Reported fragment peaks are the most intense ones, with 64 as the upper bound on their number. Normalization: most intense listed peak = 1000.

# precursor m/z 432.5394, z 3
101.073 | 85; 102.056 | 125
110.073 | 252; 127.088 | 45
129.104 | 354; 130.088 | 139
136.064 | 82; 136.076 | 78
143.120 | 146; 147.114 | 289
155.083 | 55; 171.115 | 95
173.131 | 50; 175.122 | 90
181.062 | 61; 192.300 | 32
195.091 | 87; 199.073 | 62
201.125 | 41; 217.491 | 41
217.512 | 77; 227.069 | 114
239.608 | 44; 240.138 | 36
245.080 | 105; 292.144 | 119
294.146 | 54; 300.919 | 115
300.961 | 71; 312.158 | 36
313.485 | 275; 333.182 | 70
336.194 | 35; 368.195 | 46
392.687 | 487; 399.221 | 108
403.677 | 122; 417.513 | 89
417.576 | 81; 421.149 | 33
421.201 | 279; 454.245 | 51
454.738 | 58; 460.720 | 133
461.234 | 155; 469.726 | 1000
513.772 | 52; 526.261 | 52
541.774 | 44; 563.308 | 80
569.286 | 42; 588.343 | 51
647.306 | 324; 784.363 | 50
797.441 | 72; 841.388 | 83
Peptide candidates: {"EDLPGHGEGAGEK": "very strong"}
Mods: none; Monoisotopic mass: 1294.5790 Da; Mass error: +13.4 ppm; Bonds covered: 8 of 12; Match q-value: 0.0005
Peak annotations:
  469.726 y10(2+)
  392.687 y8(2+)
  129.104 y1-H2O
  647.306 y7
  147.114 y1
  421.201 y9(2+)
  313.485 y10(3+)
  110.073 Imm-H
  461.234 y5
  130.088 y1-NH3
  460.720 y10-H2O(2+)
  102.056 a1
  292.144 internal-PGH
  227.069 b2-H2O
  245.080 b2
  195.091 internal-GH
  841.388 y9
  333.182 y3
  155.083 internal-PG
  526.261 y11(2+)
  784.363 y8
  127.088 internal-PG-CO

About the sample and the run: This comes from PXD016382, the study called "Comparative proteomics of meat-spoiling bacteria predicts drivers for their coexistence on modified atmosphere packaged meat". Sample conditions: material: bacterial cells; medium: meat simulation medium; time: exponential growth phase. Digestion enzyme: trypsin. The spectra come from Q Exactive HF-X, and fragmentation was by HCD.